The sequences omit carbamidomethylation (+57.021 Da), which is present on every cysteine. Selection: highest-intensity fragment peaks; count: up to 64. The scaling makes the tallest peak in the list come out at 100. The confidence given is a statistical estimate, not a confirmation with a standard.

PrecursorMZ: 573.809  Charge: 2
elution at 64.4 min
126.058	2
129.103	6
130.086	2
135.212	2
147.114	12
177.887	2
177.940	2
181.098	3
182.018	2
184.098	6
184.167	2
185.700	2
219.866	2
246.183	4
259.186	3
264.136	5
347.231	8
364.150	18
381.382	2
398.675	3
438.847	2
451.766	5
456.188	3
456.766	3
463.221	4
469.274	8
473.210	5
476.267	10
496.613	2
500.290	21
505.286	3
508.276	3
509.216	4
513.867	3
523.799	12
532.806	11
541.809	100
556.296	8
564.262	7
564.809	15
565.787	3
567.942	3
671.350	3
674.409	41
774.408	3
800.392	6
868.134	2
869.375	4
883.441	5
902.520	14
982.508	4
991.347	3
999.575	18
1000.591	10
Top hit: M[Oxidation]PK[Succinyl]VVETVK (99%)
Protein: Import motor subunit, mitochondrial (SSC1, P0CS90)
Taxon: Saccharomyces cerevisiae
Peak annotations:
ion	m/z
y1-H2O+	129.103
y1-NH3+	130.086
y1+	147.114
b2-CH4SO+	181.098
y2+	246.183
y3+	347.231
y7++	451.766
b3-NH3+	456.188
b3+	473.210
y4+	476.267
y8++	500.290
b4-CH4SO+	508.276
p-CH4SO++	541.809
p-H2O++	564.809
b5+	671.350
y6+	674.409
b6+	800.392
b7-H2O+	883.441
y7+	902.520
b8-H2O+	982.508
y8+	999.575

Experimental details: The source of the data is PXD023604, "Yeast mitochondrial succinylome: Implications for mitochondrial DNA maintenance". The sample derives from Saccharomyces cerevisiae. Conditions of this sample: material: mitochondria (mitoplasts); genotype: wild type; extract: anti-succinyllysine enrichment. The protein sample was treated with trypsin for digestion. The peptide ions were fragmented by HCD; the mass spectrometer was LTQ Orbitrap Elite.